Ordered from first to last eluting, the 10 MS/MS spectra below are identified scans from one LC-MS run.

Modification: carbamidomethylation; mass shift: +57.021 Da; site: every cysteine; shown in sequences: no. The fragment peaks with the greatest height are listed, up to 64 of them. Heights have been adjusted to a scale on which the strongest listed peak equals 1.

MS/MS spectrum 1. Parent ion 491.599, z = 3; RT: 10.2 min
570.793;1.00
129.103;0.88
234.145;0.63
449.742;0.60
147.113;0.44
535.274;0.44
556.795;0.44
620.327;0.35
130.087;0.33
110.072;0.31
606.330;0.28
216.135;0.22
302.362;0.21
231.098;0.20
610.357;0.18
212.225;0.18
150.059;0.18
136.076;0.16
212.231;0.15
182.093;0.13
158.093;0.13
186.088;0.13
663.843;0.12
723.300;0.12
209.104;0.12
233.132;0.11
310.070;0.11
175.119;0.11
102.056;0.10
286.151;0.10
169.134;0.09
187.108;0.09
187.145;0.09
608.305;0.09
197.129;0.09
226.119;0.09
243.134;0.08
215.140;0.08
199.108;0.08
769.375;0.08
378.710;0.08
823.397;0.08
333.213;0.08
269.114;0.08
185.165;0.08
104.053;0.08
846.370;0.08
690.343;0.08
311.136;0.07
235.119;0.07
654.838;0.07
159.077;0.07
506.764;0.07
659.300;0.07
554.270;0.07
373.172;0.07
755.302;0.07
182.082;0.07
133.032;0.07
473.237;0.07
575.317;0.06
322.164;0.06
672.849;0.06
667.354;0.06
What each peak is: 570.793 (b10++), 129.103 (y1-H2O), 234.145 (y2), 449.742 (b7++), 147.113 (y1), 535.274 (b9++), 620.327 (b11++), 130.087 (y1-NH3), 216.135 (y2-H2O), 663.843 (b12++), 102.056 (immonium E), 286.151 (b4++), 187.108 (VS internal), 243.134 (Q(deam)L internal), 215.140 (Q(deam)L-CO internal), 333.213 (y3), 690.343 (y7), 654.838 (b12-H2O++), 506.764 (b8++), 554.270 (b4-NH3), 575.317 (y6), 667.354 (b5-NH3)
Peptide: RREQ(deam)LVDNGAVSK
Match probability: 95%

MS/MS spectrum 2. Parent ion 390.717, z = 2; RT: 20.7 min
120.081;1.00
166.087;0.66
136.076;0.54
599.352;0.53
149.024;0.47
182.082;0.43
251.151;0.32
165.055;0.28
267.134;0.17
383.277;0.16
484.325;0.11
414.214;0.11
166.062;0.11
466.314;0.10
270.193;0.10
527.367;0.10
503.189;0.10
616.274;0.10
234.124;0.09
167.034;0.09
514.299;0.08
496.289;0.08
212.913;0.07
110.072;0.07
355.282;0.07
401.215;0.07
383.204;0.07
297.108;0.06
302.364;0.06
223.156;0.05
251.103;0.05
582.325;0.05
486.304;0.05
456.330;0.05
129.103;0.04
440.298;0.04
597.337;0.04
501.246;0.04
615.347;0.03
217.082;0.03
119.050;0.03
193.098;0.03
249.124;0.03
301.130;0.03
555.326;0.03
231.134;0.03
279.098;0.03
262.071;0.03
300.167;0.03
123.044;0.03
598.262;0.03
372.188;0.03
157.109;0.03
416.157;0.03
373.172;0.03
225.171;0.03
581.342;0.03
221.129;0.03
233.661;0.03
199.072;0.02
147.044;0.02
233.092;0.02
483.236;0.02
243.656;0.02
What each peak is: 120.081 (immonium F), 166.087 (y1), 267.134 (y2), 514.299 (b5), 496.289 (b5-H2O), 401.215 (b4), 383.204 (b4-H2O), 486.304 (a5), 597.337 (b6-H2O), 615.347 (b6), 249.124 (y2-H2O), 300.167 (b3)
Peptide: KGNTITF
Match probability: 90%
Protein match: Outer-membrane lipoprotein LolB (lolB, A0A128STQ0); Location: 95-101

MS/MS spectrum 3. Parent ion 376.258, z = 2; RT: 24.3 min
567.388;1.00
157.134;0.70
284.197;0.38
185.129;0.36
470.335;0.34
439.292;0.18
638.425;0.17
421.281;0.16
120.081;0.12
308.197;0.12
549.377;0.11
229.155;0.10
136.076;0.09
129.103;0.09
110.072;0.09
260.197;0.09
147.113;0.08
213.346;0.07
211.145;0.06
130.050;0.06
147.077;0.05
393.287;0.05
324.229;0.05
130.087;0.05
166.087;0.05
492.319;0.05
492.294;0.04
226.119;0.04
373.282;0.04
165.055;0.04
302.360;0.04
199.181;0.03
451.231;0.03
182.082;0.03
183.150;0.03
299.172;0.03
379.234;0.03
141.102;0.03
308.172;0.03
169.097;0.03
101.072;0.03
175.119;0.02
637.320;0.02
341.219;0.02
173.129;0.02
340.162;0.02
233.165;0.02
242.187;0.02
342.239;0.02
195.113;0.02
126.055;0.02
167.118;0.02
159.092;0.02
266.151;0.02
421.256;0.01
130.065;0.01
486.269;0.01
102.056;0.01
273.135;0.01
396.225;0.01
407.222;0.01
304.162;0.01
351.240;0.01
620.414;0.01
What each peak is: 567.388 (y5), 157.134 (a2), 284.197 (y5++), 185.129 (b2), 470.335 (y4), 638.425 (y6), 421.281 (PPLL internal), 308.197 (PPL internal), 129.103 (y1-H2O), 260.197 (y2), 147.113 (y1), 211.145 (PL internal), 324.229 (PLL internal), 130.087 (y1-NH3), 492.319 (b5), 373.282 (y3), 183.150 (PL-CO internal), 379.234 (b4), 141.102 (AP-CO internal), 169.097 (AP internal), 242.187 (y2-H2O), 195.113 (PP internal), 167.118 (b2-H2O), 266.151 (APP internal), 351.240 (a4)
Peptide: IAPPLLK
Match probability: 99%

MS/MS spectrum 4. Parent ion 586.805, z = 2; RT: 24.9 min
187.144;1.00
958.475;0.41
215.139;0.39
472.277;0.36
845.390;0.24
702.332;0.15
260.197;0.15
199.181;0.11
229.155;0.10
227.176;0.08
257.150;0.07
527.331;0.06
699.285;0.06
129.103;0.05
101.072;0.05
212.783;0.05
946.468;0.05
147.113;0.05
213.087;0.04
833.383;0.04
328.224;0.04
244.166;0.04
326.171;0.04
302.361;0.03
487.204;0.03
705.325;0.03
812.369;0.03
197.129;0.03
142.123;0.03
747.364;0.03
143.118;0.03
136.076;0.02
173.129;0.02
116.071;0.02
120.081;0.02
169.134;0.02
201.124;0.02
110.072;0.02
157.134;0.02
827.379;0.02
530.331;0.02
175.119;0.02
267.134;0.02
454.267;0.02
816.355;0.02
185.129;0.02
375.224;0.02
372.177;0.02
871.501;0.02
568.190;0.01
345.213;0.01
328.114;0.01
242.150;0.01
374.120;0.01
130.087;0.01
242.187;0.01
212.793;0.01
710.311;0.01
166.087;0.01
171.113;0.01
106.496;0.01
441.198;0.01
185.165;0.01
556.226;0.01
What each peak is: 187.144 (a2), 958.475 (y8), 215.139 (b2), 472.277 (y4), 845.390 (y7), 702.332 (y6), 260.197 (y2), 199.181 (II-CO internal), 229.155 (IE(me)-CO internal), 227.176 (II internal), 257.150 (IE(me) internal), 129.103 (y1-H2O), 147.113 (y1), 213.087 (DP internal), 328.224 (b3), 326.171 (PDL internal), 487.204 (IE(me)DD internal), 197.129 (b2-H2O), 827.379 (y7-H2O), 454.267 (y4-H2O), 375.224 (y3), 372.177 (IE(me)D internal), 328.114 (DDP internal), 374.120 (E(me)DD internal), 130.087 (y1-NH3), 242.187 (y2-H2O), 441.198 (DPDL internal)
Peptide: TIIE(me)DDPDLK
Match probability: 90%

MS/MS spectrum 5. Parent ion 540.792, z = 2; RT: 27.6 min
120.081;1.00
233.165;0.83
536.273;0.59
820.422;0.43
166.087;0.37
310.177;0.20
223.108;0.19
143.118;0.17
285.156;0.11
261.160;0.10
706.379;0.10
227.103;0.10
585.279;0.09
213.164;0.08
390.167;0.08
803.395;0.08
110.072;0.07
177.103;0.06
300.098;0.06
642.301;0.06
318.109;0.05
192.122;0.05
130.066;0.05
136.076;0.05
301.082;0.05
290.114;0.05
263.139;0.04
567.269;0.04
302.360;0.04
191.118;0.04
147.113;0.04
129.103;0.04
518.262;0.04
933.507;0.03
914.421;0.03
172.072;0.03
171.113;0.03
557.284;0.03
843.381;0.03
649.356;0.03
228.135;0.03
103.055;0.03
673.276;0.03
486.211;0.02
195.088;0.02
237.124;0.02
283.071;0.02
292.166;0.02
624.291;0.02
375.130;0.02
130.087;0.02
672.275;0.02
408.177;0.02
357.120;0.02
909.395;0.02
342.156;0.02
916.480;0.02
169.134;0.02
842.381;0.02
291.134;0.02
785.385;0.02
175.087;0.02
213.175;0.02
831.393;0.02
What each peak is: 120.081 (immonium F), 233.165 (a2), 536.273 (y4), 820.422 (y7), 310.177 (y2), 143.118 (GL-CO internal), 285.156 (ING internal), 261.160 (b2), 706.379 (y6), 227.103 (PE internal), 390.167 (PEY internal), 803.395 (y7-NH3), 136.076 (immonium Y), 147.113 (y1), 129.103 (y1-H2O), 518.262 (y4-H2O), 933.507 (y8), 172.072 (NG internal), 171.113 (GL internal), 649.356 (y5), 228.135 (IN internal), 292.166 (y2-H2O), 130.087 (y1-NH3), 916.480 (y8-NH3)
Peptide: FINGLPEYK
Match probability: 99%

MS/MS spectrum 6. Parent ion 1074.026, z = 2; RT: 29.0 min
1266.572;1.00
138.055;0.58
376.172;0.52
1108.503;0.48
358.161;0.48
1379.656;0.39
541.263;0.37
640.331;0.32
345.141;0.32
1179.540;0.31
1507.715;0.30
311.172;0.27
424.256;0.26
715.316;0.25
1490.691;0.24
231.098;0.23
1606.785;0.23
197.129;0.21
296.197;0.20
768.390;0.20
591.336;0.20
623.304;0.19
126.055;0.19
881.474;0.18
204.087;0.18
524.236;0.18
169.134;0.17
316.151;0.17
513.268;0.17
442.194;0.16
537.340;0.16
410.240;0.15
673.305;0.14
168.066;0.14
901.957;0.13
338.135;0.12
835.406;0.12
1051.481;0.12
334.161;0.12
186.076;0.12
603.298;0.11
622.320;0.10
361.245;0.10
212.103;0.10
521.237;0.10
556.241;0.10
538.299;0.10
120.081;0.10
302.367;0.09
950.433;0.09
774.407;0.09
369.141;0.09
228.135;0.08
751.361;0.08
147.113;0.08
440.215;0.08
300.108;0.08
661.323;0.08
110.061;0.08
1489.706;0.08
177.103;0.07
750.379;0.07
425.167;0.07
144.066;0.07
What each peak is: 1266.572 (y12), 1108.503 (y10), 1379.656 (y13), 541.263 (b5), 640.331 (b6), 345.141 (b3), 1179.540 (y11), 1507.715 (y14), 311.172 (NPV internal), 424.256 (PVVQ internal), 1490.691 (y14-NH3), 231.098 (b2), 1606.785 (y15), 197.129 (PV internal), 296.197 (PVV internal), 768.390 (b7), 591.336 (y5), 623.304 (b6-NH3), 881.474 (b8), 524.236 (b5-NH3), 169.134 (PV-CO internal), 513.268 (a5), 442.194 (b4), 537.340 (PVVQI internal), 410.240 (NPVV internal), 901.957 (y17++), 835.406 (y7), 1051.481 (y9), 622.320 (b6-H2O), 361.245 (y3), 212.103 (NP internal), 950.433 (y8), 228.135 (VQ internal), 751.361 (b7-NH3), 147.113 (y1), 440.215 (ENPV internal), 1489.706 (y14-H2O), 750.379 (b7-H2O), 425.167 (b4-NH3)
Peptide: TENPVVQISAGTDEDTETIK
Match probability: 99%
Protein match: Protein translocase subunit SecD (secD, A0A128WSD9); Location: 30-49

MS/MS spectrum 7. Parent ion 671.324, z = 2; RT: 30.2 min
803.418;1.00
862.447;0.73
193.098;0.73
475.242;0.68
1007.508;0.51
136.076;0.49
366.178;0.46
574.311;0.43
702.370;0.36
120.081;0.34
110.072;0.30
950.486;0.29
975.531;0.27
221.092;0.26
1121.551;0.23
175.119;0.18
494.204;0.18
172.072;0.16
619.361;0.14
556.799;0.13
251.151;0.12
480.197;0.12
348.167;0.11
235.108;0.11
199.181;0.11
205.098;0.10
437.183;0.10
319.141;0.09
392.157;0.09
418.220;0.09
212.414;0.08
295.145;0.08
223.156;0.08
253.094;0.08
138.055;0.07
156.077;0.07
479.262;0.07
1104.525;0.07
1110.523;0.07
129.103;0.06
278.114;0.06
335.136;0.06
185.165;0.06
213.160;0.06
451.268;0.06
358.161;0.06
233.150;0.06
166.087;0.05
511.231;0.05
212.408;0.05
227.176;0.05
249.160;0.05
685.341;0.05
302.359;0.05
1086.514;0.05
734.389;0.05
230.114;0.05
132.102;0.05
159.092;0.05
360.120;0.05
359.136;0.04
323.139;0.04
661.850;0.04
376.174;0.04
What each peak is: 803.418 (y7), 193.098 (a2), 475.242 (y4), 1007.508 (y9), 136.076 (immonium Y), 574.311 (y5), 702.370 (y6), 120.081 (immonium F), 950.486 (y8), 221.092 (b2), 1121.551 (y10), 175.119 (y1), 172.072 (NG internal), 205.098 (GF internal), 319.141 (NGF internal), 392.157 (b4), 418.220 (y3), 1104.525 (y10-NH3), 278.114 (YN internal), 335.136 (b3), 685.341 (y6-NH3), 230.114 (TQ internal), 159.092 (immonium W)
Peptide: GYNGFTQVGGWR
Match probability: 99%
Protein match: Major outer membrane protein (NCTC12000_03175, A0A378K875); Location: 60-71

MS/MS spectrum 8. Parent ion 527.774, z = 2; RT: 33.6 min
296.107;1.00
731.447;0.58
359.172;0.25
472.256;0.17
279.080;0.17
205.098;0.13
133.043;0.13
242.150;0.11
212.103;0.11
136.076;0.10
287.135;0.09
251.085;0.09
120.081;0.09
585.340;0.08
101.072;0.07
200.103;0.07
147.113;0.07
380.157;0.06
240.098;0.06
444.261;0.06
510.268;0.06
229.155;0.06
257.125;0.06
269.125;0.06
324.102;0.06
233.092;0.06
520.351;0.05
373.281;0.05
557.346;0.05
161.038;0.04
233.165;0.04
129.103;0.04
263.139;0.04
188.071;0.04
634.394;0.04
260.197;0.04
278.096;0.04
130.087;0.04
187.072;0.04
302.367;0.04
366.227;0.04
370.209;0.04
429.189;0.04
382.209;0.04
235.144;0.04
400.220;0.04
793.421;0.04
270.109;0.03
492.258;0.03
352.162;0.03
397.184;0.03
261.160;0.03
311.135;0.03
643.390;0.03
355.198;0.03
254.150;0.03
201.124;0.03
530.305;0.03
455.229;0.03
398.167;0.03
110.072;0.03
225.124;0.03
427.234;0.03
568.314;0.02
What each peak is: 296.107 (a2), 731.447 (y6), 359.172 (PNF internal), 472.256 (PNFL internal), 133.043 (a1), 212.103 (PN internal), 136.076 (immonium Y), 120.081 (immonium F), 585.340 (PNFLL internal), 147.113 (y1), 324.102 (b2), 520.351 (y4), 373.281 (y3), 233.165 (FL-CO internal), 129.103 (y1-H2O), 634.394 (y5), 260.197 (y2), 130.087 (y1-NH3), 366.227 (y6++), 261.160 (FL internal)
Peptide: CYPNFLLK
Match probability: 99%
Protein match: Uncharacterized protein (Q9RDY7); Location: 494-501

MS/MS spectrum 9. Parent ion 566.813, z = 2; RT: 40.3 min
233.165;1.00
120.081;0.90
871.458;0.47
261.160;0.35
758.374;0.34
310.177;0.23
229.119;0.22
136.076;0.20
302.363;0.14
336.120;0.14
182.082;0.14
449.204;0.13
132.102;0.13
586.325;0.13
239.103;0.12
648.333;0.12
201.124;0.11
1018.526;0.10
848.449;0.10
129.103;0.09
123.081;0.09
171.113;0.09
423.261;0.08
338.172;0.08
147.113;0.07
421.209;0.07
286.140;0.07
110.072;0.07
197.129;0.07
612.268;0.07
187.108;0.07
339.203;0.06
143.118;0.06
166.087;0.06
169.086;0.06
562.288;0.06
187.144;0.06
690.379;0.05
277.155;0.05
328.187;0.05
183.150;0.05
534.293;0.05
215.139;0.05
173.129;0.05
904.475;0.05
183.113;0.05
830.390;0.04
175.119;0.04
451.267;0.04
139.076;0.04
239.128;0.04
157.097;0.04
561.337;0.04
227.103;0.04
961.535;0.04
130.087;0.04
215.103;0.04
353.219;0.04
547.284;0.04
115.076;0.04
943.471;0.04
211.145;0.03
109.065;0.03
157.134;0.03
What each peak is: 233.165 (a2), 120.081 (immonium F), 871.458 (y7), 261.160 (b2), 758.374 (y6), 310.177 (y2), 136.076 (immonium Y), 336.120 (GDY internal), 449.204 (IGDY internal), 586.325 (y4), 1018.526 (y8), 129.103 (y1-H2O), 171.113 (IG internal), 423.261 (y3), 147.113 (y1), 286.140 (IGD internal), 143.118 (IG-CO internal), 277.155 (YL internal), 130.087 (y1-NH3)
Peptide: LFIGDYLYK at M+1
Match probability: 99%

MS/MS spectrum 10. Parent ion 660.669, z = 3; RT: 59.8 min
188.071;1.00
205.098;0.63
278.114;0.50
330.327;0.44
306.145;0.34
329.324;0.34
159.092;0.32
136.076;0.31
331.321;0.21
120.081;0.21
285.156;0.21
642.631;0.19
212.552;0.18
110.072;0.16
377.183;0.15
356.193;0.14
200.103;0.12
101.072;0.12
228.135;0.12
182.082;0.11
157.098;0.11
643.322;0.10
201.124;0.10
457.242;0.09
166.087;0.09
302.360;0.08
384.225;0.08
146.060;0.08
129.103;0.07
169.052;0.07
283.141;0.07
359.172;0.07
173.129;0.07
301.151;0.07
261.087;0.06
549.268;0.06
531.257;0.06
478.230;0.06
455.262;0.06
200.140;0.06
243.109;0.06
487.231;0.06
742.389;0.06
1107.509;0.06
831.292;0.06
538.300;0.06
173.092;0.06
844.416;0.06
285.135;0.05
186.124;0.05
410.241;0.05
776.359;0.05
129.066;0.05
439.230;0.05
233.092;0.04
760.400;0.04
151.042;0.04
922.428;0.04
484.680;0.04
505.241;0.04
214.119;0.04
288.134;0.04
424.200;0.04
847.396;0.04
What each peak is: 205.098 (y1), 278.114 (b2), 306.145 (y2), 159.092 (immonium W), 136.076 (immonium Y), 285.156 (GVQ internal), 377.183 (b3), 356.193 (GANL internal), 200.103 (AGA internal), 101.072 (immonium Q), 643.322 (y6-H2O), 384.225 (NLVG internal), 283.141 (QAT-H2O internal), 359.172 (b3-H2O), 301.151 (QAT internal), 261.087 (b2-NH3), 549.268 (b5), 531.257 (b5-H2O), 478.230 (b4), 243.109 (GAN internal), 487.231 (y4-H2O), 742.389 (y7-H2O), 1107.509 (b12), 776.359 (b8-H2O), 760.400 (y7), 922.428 (b10), 505.241 (y4), 288.134 (y2-H2O), 847.396 (b9-H2O)
Peptide: YNVTASGTAGANLVGVQATW
Match probability: 99%

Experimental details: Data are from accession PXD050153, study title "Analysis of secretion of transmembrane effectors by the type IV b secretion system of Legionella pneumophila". Organism(s): Legionella pneumophila. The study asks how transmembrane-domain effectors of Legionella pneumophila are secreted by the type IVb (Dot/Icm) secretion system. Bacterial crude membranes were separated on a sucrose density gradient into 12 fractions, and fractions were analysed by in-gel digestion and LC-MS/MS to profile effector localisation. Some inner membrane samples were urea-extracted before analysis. The digestion used trypsin. Fragment spectra were generated by HCD and measured on Q Exactive.